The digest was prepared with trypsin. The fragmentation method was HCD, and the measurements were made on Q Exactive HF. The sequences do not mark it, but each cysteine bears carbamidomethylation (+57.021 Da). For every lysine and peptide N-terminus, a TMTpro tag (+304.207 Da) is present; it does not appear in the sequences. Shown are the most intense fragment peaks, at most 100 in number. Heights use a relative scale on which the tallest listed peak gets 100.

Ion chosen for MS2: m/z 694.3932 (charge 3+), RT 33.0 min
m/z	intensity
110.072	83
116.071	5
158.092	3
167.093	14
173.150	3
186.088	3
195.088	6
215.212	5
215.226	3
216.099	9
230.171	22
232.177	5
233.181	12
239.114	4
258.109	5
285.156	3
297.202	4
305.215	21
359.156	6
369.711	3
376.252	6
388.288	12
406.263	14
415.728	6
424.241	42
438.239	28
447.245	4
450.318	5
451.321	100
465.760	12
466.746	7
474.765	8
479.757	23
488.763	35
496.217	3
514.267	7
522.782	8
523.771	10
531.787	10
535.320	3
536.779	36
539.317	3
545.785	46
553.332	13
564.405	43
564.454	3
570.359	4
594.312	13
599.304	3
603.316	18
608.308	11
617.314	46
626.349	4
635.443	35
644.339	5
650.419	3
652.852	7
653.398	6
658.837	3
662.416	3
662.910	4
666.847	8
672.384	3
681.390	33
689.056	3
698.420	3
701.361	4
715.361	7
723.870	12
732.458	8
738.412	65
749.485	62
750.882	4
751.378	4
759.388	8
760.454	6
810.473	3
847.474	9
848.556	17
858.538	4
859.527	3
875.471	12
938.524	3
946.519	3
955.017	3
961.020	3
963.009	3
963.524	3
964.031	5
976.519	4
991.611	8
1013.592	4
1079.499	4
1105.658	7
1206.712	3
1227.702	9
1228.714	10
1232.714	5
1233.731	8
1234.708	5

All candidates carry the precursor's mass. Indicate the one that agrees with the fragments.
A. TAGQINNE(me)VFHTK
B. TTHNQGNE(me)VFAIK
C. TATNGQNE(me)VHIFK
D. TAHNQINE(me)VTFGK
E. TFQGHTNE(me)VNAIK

Choose E, TFQGHTNE(me)VNAIK. Matched fragment ions of the b and y series: 2 for A, 6 for B, 2 for C, 2 for D and 22 for E.

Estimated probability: 90%
Peak assignments: 451.321: y1+, 110.072: immonium H, 738.412: b4+, 749.485: y4+, 617.314: b8++, 545.785: b7++, 564.405: y2+, 536.779: b7-H2O++, 635.443: y3+, 488.763: b6++, 681.390: b3+, 438.239: b5++, 479.757: b6-H2O++, 305.215: intact tag, 848.556: y5+, 406.263: b1+, 167.093: internal-GH-CO, 553.332: b2+, 875.471: b5+, 723.870: b10++, 608.308: b8-H2O++, 216.099: internal-TN, 847.474: a5+, 666.847: b9++, 991.611: y6+, 732.458: y4-NH3+, 759.388: b11++, 1105.658: y7+, 715.361: b10-NH3++, 359.156: internal-TNE(me), 195.088: internal-GH, 653.398: a3+, 258.109: internal-NE(me), 976.519: b6+, 239.114: internal-HT, 751.378: b11-NH3++ M+1, 750.882: b11-NH3++, 186.088: internal-QG, 535.320: b2-H2O+, 158.092: internal-QG-CO, 1206.712: y8+, 496.217: internal-HTNE(me), 672.384: y9++, 285.156: internal-VNA